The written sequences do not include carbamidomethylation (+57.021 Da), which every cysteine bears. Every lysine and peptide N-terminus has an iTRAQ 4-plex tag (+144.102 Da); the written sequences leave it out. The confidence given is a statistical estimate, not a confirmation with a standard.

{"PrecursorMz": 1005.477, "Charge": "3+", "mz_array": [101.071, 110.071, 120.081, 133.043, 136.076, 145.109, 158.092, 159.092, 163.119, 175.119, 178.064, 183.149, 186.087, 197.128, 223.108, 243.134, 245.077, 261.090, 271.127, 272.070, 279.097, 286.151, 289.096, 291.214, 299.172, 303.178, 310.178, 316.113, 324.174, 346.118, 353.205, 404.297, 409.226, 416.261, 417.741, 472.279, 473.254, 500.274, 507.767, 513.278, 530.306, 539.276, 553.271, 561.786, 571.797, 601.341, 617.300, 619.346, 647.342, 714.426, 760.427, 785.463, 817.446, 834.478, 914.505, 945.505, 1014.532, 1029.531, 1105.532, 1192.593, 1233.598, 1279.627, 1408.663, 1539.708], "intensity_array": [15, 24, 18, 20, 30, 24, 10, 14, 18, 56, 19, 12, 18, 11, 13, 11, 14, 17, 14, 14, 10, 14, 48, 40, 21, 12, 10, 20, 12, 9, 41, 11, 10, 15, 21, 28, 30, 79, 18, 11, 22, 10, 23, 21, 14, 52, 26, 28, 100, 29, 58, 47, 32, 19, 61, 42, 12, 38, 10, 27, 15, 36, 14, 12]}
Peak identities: {"y_1": 175.119, "y_2": 303.178, "y_3": 416.261, "y_4": 530.306, "y_5": 601.341, "y_6": 714.426, "y_7": 785.463, "y_8": 914.505, "y_9": 1029.531, "y_10": 1192.593, "y_11": 1279.627, "y_12": 1408.663, "y_13": 1539.708, "b_2": 353.205, "b_3": 500.274, "b_4": 647.342, "b_4^2+": 324.174, "b_5": 760.427, "b_6": 817.446, "b_6^2+": 409.226, "b_7": 945.505, "b_7^2+": 473.254, "b_8": 1105.532, "b_8^2+": 553.271, "b_9": 1233.598, "b_9^2+": 617.300, "y_1-NH3": 158.092, "y_2-NH3": 286.151, "y_4-NH3": 513.278, "a_3": 472.279, "a_4": 619.346, "GQ internal": 186.087, "LE internal": 243.134, "DE internal": 245.077, "EM internal": 261.090, "YD internal": 279.097, "QC internal": 289.096, "LGQ internal": 299.172, "DEA internal": 316.113, "GQC internal": 346.118, "Imm-Q": 101.071, "Imm-H": 110.071, "Imm-F": 120.081, "Imm-C(cam)": 133.043, "Imm-Y": 136.076, "whole tag": 145.109}
First choice: AHFFLGQCQLEMESYDEAIANLQR
Match confidence: 0.99
Could also be: none
Modified residues: only the fixed ones
Molecular formula: C129[13C]3H200N35[15N]O41S2
Cleavages seen: 21 of 23
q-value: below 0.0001
Source protein: E3 ubiquitin-protein ligase CHIP (Stub1, Q9WUD1)
Location: 97-120
Protein's organism: Mus musculus
Neutral mass: 3013.409 Da

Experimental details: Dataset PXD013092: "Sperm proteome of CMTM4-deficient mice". Sample: Mus musculus. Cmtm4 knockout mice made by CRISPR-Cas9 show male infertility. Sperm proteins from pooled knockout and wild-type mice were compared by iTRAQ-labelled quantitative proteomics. Recorded for this sample: material: sperm; itraq mix: Cmtm4 knockout and wild type. Proteolysis was carried out with trypsin. Instrument = Q Exactive.